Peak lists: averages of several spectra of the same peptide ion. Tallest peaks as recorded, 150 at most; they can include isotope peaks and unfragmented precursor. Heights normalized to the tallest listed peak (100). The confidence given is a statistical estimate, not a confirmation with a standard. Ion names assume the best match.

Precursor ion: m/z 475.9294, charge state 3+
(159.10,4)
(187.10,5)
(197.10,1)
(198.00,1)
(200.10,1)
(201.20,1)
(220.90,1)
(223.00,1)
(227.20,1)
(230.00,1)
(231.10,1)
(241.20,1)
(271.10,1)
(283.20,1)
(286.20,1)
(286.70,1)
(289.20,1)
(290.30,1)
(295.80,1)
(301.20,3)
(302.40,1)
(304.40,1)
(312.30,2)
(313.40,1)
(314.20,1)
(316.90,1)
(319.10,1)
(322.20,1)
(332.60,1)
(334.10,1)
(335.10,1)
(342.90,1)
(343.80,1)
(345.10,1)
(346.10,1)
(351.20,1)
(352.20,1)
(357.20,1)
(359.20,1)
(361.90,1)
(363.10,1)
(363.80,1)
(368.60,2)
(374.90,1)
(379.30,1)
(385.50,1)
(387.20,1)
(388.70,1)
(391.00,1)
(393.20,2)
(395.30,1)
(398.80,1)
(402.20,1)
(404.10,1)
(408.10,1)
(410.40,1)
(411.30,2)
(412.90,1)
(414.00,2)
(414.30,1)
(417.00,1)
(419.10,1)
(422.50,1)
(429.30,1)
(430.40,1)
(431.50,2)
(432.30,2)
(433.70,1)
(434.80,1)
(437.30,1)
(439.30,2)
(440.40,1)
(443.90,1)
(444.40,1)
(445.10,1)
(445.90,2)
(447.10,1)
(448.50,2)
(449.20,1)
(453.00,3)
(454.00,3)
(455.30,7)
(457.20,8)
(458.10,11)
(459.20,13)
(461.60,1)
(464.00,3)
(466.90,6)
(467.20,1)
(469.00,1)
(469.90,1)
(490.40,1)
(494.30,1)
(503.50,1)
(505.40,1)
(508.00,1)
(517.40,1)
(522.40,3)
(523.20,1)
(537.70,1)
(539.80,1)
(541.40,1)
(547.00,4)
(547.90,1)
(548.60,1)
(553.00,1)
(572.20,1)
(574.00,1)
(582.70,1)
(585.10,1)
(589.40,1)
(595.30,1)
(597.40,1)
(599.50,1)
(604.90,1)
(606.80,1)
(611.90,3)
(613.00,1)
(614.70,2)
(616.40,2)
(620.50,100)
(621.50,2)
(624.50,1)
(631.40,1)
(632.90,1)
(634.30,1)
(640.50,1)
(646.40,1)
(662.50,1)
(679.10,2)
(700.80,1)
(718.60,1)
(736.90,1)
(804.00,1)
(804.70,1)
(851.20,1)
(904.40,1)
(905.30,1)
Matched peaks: 159.10 [a2], 187.10 [b2], 368.60 [y6++], 393.20 [y3], 414.00 [y10+++], 453.00 [b8++], 522.40 [y4], 547.00 [y9++], 620.50 [y10++]
Putative IDs:
#1 SVFLKDITEAFR: near certain, 99%
Chemical formula: C66H104N16O19; Intensity explained: 44%

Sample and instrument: Source organism: Schizosaccharomyces pombe. The fragmentation method was CID. Fragment tolerance: 0.5 m/z.